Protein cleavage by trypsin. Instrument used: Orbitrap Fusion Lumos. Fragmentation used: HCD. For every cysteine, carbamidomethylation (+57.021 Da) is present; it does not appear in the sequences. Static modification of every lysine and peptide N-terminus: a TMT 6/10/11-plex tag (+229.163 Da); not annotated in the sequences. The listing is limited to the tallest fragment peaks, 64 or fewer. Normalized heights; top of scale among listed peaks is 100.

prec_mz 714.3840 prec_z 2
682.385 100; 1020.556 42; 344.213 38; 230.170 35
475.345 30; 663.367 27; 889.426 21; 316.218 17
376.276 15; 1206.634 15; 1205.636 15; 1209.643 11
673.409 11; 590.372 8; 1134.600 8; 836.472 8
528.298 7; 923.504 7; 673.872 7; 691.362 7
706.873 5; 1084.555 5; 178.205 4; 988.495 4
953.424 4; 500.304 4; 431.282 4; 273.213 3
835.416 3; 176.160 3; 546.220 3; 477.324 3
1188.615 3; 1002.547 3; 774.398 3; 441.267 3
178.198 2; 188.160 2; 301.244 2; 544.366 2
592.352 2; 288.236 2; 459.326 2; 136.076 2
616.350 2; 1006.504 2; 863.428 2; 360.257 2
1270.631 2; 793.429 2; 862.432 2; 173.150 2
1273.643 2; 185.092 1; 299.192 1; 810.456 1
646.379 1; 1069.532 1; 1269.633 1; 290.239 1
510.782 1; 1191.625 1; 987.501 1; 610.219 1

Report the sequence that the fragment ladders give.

For precursor m/z 714.3840 and charge 2+: neutral mass 1426.753 Da.

The y-ion series, read from the C-terminus, with a start of 19.018 (water plus a proton):
y1 376.276: +357.258 = K(+229.16)
y2 475.345: +99.069 = V
y3 590.372: +115.027 = D
y? 987.501: +397.129 = an unresolved gap
y? 1084.555: +97.054 = P
Subtract the last y ion from the whole peptide (MH+): 343.21 = N with the terminal +229.16

Beginning at a proton (1.007), read the b ions from the N-terminus:
b1 344.213: +343.206 = N with the terminal +229.16
b2 441.267: +97.054 = P
b3 528.298: +87.031 = S
b4 691.362: +163.064 = Y
b6 953.424: +262.062 = possibly D + M(+15.99), or M + M (order not shown)
Difference between MH+ less water and the last b ion: 456.33 = possibly K(+229.16) + V (order not shown)

From b 691.362, y 590.372 and the neutral mass: 147.03 = M(+15.99)

NPSYM[+15.9949]DVK matches; calculated mass 1426.753 Da.

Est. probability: 0.99
Assignments: imm Y (136.076), tag ion (230.170), a1 (316.218), b1 (344.213), y1 (376.276), b2 (441.267), y2 (475.345), a3 (500.304), b3 (528.298), y3 (590.372), int PSYM[+15.9949]D (610.219), a4 (663.367), y4-CH4SO (673.409), p-CH4SO++ (682.385), b4 (691.362), b5-CH4SO (774.398), y5-CH4SO (836.472), b6-CH4SO (889.426), y6-CH4SO (923.504), b6 (953.424), y6 (987.501), b7-CH4SO (988.495), y7-CH4SO (1020.556), y7 (1084.555)